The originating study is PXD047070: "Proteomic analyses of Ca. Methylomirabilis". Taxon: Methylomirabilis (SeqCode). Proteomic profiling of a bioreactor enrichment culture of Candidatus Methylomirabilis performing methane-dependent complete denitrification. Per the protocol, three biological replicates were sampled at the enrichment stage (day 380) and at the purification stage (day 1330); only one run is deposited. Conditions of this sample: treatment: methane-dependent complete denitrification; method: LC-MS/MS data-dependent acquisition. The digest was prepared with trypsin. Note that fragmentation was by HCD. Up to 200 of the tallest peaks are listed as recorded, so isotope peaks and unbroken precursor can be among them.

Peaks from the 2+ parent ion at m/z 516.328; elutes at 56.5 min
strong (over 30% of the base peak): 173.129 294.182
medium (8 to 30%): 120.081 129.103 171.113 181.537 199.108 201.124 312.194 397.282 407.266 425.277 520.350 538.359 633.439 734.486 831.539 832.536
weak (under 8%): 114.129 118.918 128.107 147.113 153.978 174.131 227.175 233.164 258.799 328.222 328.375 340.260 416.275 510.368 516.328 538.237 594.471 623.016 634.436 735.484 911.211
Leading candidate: SIPTILLFK
ID confidence: 99%
Calculated mass: 1030.6427 Da
Intensity explained: 81%
Source protein: Thioredoxin (trxA, D5MFE9)
Observed mass: 1030.641 Da
Order not shown by the fragments: S1-I2
Labelled peaks:
120.081	imm F
129.103	y1-H2O
147.113	y1
171.113	int. PT-CO
173.129	a2
174.131	a2 13C
199.108	int. PT
201.124	b2
227.175	int. IL
294.182	y2
312.194	int. IPT
328.222	int. TIL
340.260	int. ILL
407.266	y3
416.275	y7^2
425.277	int. IPTI
516.328	precursor^2
520.350	y4
538.359	int. PTILL
633.439	y5
734.486	y6
735.484	y6 13C
831.539	y7
832.536	y7 13C